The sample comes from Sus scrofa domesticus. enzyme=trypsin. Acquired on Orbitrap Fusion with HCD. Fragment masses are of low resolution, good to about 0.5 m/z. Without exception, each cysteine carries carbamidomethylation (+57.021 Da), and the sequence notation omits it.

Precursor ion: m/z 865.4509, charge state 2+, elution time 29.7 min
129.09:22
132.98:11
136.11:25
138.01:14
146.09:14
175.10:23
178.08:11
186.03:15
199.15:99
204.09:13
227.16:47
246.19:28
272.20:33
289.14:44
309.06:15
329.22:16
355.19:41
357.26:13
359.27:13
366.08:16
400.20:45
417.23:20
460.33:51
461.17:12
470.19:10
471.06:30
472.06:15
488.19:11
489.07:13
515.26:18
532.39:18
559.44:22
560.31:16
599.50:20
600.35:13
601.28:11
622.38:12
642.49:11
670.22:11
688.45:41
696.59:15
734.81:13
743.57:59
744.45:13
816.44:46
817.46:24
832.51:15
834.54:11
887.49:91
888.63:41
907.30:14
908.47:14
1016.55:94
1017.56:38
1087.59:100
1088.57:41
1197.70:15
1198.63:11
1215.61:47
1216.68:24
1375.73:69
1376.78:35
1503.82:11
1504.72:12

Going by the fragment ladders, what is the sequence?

The precursor is at m/z 865.4509, its charge is 2+, and its neutral mass is 1728.887 Da.

The y ions, taken from the C-terminus, build up from water plus a proton (19.018):
y1 175.10: +156.08 = R
y2 246.19: +71.09 = A
y3 359.27: +113.08 = L/I
y4 460.33: +101.06 = T
y5 559.44: +99.11 = V
y6 688.45: +129.01 = E
y7 816.44: +127.99 = K/Q
y8 887.49: +71.05 = A
y9 1016.55: +129.06 = E
y10 1087.59: +71.04 = A
y11 1215.61: +128.02 = K/Q
y12 1375.73: +160.12 = C(+57.02)
y13 1503.82: +128.09 = K/Q
Beyond the last y ion, up to the whole peptide (MH+): 226.07 = a gap that fits E + P, or L/I + L/I (order open)

Here is the b series, read from the N-terminus and starting from a proton (1.007):
b2 227.16: +226.15 = a gap that fits E + P, or L/I + L/I (order open)
b3 355.19: +128.03 = K/Q
b4 515.26: +160.07 = C(+57.02)

Sequence with mass gaps: {226.15}(K/Q)C(K/Q)AEA(K/Q)EVTLAR. Each L may be isoleucine.

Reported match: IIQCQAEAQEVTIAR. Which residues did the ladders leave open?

Gap 226.15 -> II (226.168)
Total: 1728.883 Da calculated, 1728.887 Da from the precursor.

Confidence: very high
Assignments:
  175.10 y1
  199.15 a2
  227.16 b2
  246.19 y2
  355.19 b3
  359.27 y3
  460.33 y4
  461.17 y4 iso1
  515.26 b4
  559.44 y5
  599.50 y11-H2O++
  688.45 y6
  816.44 y7
  817.46 y7 iso1
  887.49 y8
  888.63 y8 iso1
  1016.55 y9
  1017.56 y9 iso1
  1087.59 y10
  1088.57 y10 iso1
  1197.70 y11-H2O
  1215.61 y11
  1216.68 y11 iso1
  1375.73 y12
  1376.78 y12 iso1
  1503.82 y13
  1504.72 y13 iso1